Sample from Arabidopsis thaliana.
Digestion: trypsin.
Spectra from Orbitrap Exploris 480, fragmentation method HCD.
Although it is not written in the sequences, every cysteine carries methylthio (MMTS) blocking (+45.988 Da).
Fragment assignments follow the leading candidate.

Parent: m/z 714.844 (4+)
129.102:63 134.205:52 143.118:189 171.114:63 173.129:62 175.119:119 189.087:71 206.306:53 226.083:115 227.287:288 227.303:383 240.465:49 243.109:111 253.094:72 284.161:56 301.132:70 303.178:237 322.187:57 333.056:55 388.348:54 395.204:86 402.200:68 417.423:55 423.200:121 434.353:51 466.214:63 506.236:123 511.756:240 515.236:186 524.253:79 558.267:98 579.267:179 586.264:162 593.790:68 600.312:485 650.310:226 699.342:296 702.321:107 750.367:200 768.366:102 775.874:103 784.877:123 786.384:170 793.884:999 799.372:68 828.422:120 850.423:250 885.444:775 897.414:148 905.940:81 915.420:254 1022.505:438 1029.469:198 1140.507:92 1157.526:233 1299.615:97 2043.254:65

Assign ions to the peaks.
m/z 143.118: a2
m/z 171.114: b2
m/z 175.119: y1
m/z 189.087: int ST
m/z 243.109: int NQ
m/z 253.094: int DH
m/z 301.132: int HY
m/z 303.178: y2
m/z 395.204: a4
m/z 402.200: int STVN
m/z 423.200: b4
m/z 506.236: b9-H2O++
m/z 511.756: y9++
m/z 515.236: b9++
m/z 558.267: a5
m/z 579.267: b10++
m/z 586.264: b5
m/z 600.312: y5
m/z 650.310: y11++
m/z 699.342: b6
m/z 750.367: y13++
m/z 768.366: b7-H2O
m/z 784.877: y14-H2O++
m/z 786.384: b7
m/z 793.884: y14++
m/z 828.422: y7
m/z 850.423: y15++
m/z 885.444: y8
m/z 897.414: b8-H2O
m/z 905.940: y16-NH3++
m/z 915.420: b8
m/z 1022.505: y9
m/z 1029.469: b9
m/z 1140.507: b10-NH3
m/z 1157.526: b10
m/z 1299.615: y11

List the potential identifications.
AVDHYLSENQISTVNYHGEVPAEQR - 99%